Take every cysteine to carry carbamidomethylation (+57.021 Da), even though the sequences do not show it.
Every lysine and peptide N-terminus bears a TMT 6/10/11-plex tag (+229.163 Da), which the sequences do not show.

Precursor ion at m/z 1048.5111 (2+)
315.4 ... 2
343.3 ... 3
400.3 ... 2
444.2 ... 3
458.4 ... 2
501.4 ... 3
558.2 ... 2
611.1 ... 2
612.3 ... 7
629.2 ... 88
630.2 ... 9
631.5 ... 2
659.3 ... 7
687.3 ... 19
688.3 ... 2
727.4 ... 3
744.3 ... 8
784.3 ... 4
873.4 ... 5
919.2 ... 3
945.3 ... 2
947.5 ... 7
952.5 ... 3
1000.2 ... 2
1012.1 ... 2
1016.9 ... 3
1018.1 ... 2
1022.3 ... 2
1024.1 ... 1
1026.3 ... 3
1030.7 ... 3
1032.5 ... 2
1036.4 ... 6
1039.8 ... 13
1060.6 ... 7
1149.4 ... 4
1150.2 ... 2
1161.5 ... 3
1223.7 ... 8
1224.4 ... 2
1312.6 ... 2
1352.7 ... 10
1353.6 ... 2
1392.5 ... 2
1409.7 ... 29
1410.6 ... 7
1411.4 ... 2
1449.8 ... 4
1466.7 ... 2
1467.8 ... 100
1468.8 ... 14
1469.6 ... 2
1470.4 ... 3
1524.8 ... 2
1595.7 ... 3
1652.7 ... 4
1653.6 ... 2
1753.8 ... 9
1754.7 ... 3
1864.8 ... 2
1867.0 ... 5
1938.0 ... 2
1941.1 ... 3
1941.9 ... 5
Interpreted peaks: y6 = 629.2, y7 +D = 744.3, y8 +E = 873.4, y9 +Y = 1036.4, y10 +L = 1149.4, y12 +PY = 1409.7, y14 +GE = 1595.7, y15 +G = 1652.7, y16 +T = 1753.8, b1 +L = 343.3, b2 +T = 444.2, b3 +G = 501.4, b5 +GE = 687.3, b7 +PY = 947.5, b8 +L = 1060.6, b9 +Y = 1223.7, b10 +E = 1352.7, b11 +D = 1467.8, b12 +G = 1524.8, b15 +PNE = 1864.8, y6-NH3 = 612.3, y7-NH3 = 727.4, b11-H2O = 1449.8, a1 = 315.4, a5 = 659.3, a8 = 1032.5, p-H2O++ = 1039.8, y6 iso1 = 630.2, b5 iso1 = 688.3, b10 iso1 = 1353.6, y12 iso1 = 1410.6, b11 iso1 = 1468.8, y15 iso1 = 1653.6, y16 iso1 = 1754.7
Hits: {"LTGGEPYLYEDGPNEGR": "almost certain"}
Mass error: +0.7 ppm
Matched intensity: 84%
Bonds covered: 11 of 16
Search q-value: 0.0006
Organism: Paratrimastix pyriformis
Neutral mass: 2095.008 Da
Order not shown by the fragments: G4-E5, P6-Y7, P13-E15, G16-R17

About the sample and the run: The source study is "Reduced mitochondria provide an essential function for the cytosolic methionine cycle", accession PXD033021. Sample from Paratrimastix pyriformis. The sample: material: cells; tmt channels: differential centrifugation subcellular fractions (LOPIT). The protease used was trypsin. The peptide ions were fragmented by CID; the mass spectrometer was Orbitrap Fusion. Low-resolution MS/MS; allow 0.5 m/z on fragment masses.